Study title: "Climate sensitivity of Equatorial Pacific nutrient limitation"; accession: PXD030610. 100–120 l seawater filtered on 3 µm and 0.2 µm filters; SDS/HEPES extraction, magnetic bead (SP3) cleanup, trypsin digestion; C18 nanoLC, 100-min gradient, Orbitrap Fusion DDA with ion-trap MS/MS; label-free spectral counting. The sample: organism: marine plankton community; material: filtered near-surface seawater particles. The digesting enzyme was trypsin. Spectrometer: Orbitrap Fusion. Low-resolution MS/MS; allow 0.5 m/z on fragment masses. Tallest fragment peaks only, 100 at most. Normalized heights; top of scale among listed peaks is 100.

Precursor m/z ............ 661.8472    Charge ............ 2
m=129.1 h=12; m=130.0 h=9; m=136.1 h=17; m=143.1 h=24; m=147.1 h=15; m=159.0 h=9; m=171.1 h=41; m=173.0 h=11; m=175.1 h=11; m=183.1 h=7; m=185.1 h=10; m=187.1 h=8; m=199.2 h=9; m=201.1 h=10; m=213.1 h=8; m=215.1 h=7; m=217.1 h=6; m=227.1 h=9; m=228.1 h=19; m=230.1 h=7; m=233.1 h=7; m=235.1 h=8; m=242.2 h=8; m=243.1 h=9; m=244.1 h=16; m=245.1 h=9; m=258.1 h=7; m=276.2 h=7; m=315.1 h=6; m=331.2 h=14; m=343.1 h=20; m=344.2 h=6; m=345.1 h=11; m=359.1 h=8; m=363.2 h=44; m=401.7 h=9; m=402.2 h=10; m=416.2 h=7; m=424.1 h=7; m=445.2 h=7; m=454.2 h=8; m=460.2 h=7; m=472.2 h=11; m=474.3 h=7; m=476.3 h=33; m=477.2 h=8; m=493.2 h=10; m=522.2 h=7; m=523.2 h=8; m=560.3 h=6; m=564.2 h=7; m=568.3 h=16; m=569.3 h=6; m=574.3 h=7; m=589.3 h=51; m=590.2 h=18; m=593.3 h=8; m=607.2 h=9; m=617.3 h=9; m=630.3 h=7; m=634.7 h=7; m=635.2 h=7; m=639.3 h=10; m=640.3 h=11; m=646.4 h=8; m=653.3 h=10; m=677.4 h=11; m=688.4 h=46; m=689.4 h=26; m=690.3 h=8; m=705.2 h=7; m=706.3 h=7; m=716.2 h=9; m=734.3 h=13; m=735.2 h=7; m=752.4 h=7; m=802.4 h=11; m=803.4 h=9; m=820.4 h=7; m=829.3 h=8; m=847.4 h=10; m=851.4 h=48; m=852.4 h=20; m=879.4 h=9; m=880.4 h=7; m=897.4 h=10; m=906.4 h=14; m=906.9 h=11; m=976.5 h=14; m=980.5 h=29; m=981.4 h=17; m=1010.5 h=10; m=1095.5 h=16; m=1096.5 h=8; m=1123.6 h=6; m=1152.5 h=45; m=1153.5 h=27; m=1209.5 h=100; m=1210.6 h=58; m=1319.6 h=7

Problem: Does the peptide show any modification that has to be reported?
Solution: Nope.

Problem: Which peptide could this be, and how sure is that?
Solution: LGGDEYVLLSEK (confidence 99%)

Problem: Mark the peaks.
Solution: 129.1 -> y1-H2O+; 136.1 -> immonium Y; 143.1 -> a2+; 147.1 -> y1+; 171.1 -> b2+; 228.1 -> b3+; 258.1 -> y2-H2O+; 276.2 -> y2+; 315.1 -> a4+; 343.1 -> b4+; 345.1 -> y3-H2O+; 363.2 -> y3+; 454.2 -> b5-H2O+; 472.2 -> b5+; 476.3 -> y4+; 477.2 -> y4+ iso1; 589.3 -> y5+; 590.2 -> y5+ iso1; 607.2 -> a6+; 617.3 -> b6-H2O+; 635.2 -> b6+; 688.4 -> y6+; 689.4 -> y6+ iso1; 706.3 -> a7+; 716.2 -> b7-H2O+; 734.3 -> b7+; 735.2 -> b7+ iso1; 829.3 -> b8-H2O+; 847.4 -> b8+; 851.4 -> y7+; 852.4 -> y7+ iso1; 980.5 -> y8+; 981.4 -> y8+ iso1; 1095.5 -> y9+; 1096.5 -> y9+ iso1; 1152.5 -> y10+; 1153.5 -> y10+ iso1; 1209.5 -> y11+; 1210.6 -> y11+ iso1

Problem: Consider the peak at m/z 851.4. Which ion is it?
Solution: m/z 851.4 is due to y7+, that is, the last 7 residues (YVLLSEK), charge 1+.

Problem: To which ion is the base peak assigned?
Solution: The identity of the m/z 1209.5 peak is y11+: the last 11 residues (GGDEYVLLSEK), charge 1+.